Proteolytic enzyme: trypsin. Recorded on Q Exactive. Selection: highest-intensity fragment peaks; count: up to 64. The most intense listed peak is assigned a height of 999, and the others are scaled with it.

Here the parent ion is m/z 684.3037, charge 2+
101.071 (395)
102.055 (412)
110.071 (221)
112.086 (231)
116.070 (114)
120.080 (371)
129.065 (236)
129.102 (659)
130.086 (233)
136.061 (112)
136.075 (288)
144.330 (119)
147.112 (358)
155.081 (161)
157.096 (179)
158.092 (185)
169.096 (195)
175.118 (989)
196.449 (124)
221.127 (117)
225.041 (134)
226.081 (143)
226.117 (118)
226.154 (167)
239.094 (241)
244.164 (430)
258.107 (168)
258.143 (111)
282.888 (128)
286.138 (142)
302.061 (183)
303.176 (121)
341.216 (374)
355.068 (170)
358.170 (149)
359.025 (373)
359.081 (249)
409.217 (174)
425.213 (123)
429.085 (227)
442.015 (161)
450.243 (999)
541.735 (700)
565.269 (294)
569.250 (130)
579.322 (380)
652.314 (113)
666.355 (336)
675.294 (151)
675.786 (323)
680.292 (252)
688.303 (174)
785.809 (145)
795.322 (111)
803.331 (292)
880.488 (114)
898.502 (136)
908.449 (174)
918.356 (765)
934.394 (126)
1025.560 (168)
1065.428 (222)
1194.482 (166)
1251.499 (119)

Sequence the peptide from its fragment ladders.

The precursor ion at m/z 684.3037 carries charge 2+, so its neutral mass is 1366.593 Da.

y ladder from the C-terminus, baseline water + proton = 19.018:
y1 175.118: +156.100 = R
y2 303.176: +128.058 = Q
y3 450.243: +147.067 = F
y4 565.269: +115.026 = D
y5 680.292: +115.023 = D
y6 795.322: +115.030 = D
Taking the last y ion from MH+ leaves 572.28 = an open gap

The b series goes from the N-terminus, and its starting value is a proton (1.007):
b(n) 157.096: +156.089 = a mass that would fit R, or G + V
b(n) 286.138: +129.042 = E
b(n) 688.303: +402.165 = an open gap
b(n) 803.331: +115.028 = D
b(n) 918.356: +115.025 = D
b(n) 1065.428: +147.072 = F
(MH+ - H2O) less the final b ion: 284.16 = a mass that would fit Q + R

b 286.138 plus y 795.322 differs from the neutral mass plus two protons by 287.15 = a mass that would fit M + R

Reading, N- to C-terminus: {156.089}E{287.15}DDDFQR (unresolved stretches are given as masses).

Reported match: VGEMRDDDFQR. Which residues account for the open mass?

VG accounts for the 156.089 gap (calc. 156.090).
MR accounts for the 287.15 gap (calc. 287.142).
Calculated mass 1366.594 Da; observed 1366.593 Da.

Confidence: firm
Ion assignments:
- 101.071: immonium Q
- 102.055: immonium E
- 112.086: immonium R-NH3
- 120.080: immonium F
- 129.102: a2
- 157.096: b2
- 158.092: y1-NH3
- 175.118: y1
- 258.143: a3
- 286.138: b3
- 303.176: y2
- 450.243: y3
- 541.735: y8^2
- 565.269: y4
- 675.294: precursor-H2O^2
- 675.786: precursor-NH3^2
- 680.292: y5
- 688.303: b6
- 795.322: y6
- 803.331: b7
- 918.356: b8
- 934.394: y7-NH3
- 1065.428: b9
- 1194.482: y9-NH3
- 1251.499: y10-NH3